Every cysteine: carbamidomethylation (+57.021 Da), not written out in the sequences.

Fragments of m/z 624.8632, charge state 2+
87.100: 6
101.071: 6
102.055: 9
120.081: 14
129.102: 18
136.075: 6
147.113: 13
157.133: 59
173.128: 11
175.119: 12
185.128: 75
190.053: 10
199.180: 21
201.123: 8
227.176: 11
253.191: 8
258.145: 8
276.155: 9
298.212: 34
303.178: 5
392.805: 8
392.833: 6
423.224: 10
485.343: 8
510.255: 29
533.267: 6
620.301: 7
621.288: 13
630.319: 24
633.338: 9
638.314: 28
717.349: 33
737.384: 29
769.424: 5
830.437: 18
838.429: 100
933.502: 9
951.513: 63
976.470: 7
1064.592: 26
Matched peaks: 147.113 [y1 +K]; 276.155 [y2 +E]; 423.224 [y3 +F]; 510.255 [y4 +S]; 638.314 [y5 +Q]; 737.384 [y6 +V]; 838.429 [y7 +T]; 951.513 [y8 +L]; 1064.592 [y9 +L]; 185.128 [b2 +AL]; 298.212 [b3 +L]; 129.102 [y1-18]; 258.145 [y2-18]; 620.301 [y5-18]; 621.288 [y5-17]; 933.502 [y8-18]; 157.133 [a2]; 173.128 [int(TV-28)]; 199.180 [int(LL-28)]; 201.123 [int(TV)]; 227.176 [int(LL)]; 101.071 [imm Q]; 102.055 [imm E]; 120.081 [imm F]
Top hit: ALLLTVQSFEK [0.99]
Modifications: none | Molecular formula: C58H97N13O17 | Calculated monoisotopic mass: 1247.7125 Da | Precursor error: -0.6 ppm | Explained intensity: 78% | Observed mass: 1247.712 Da | Stretches of unproven order: A1-L2
Likely interfering peptide: EALELTESGLLSPTEQR (3+), giving 175.119 [y1]; 303.178 [y2]; 533.267 [y4]; 630.319 [y5]; 717.349 [y6]; 830.437 [y7]

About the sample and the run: The sample was taken from Schistosoma mansoni. Sample details: material: esophageal fragment of adult worm; time: adult, 45 days after mouse infection. Digestion of the proteins employed trypsin. Run on Q Exactive HF.